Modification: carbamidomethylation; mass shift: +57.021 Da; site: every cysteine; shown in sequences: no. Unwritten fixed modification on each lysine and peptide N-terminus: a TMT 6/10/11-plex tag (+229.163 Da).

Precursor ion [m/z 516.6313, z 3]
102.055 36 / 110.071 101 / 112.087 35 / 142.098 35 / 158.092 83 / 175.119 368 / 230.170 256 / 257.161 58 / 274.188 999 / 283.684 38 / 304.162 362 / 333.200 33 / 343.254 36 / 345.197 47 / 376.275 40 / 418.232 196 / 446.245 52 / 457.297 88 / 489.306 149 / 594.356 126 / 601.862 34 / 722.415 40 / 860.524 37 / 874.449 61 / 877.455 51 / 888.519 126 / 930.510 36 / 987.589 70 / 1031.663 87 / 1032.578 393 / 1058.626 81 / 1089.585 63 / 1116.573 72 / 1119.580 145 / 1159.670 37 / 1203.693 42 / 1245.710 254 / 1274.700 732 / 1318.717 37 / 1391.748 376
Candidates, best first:
1) N[+0.9840]GKEVATDVR - 0.99
Formula: C60[13C]8H116N16[15N]2O22
Mass error: +0.0 ppm
Matched intensity: 51%
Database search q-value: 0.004
From protein: Cold shock domain-containing protein E1 (CSDE1, O75534)
Protein's organism: Homo sapiens
Precursor neutral mass: 1546.872 Da
Peak annotations:
175.119,y1 +R
274.188,y2 +V
1203.693,y9
345.197,b1 +N[+0.9840]
888.519,b4 +GKE
987.589,b5 +V
1058.626,b6 +A
1159.670,b7 +T
1274.700,b8 +D
158.092,y1-NH3
257.161,y2-NH3
860.524,a4
102.055,E immonium
112.087,R-NH3 immonium
230.170,intact tag

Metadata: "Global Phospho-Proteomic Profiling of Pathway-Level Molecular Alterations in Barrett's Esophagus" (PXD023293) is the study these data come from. Species: Homo sapiens. Experimental condition: material: esophageal biopsy; multiplexed: Barrett's esophagus, paired adjacent normal and non-Barrett's control biopsies. The proteins had been digested by trypsin. The spectra were recorded on Q Exactive HF-X. Fragment peaks have been charge-reduced to 1+ wherever their charge could be determined.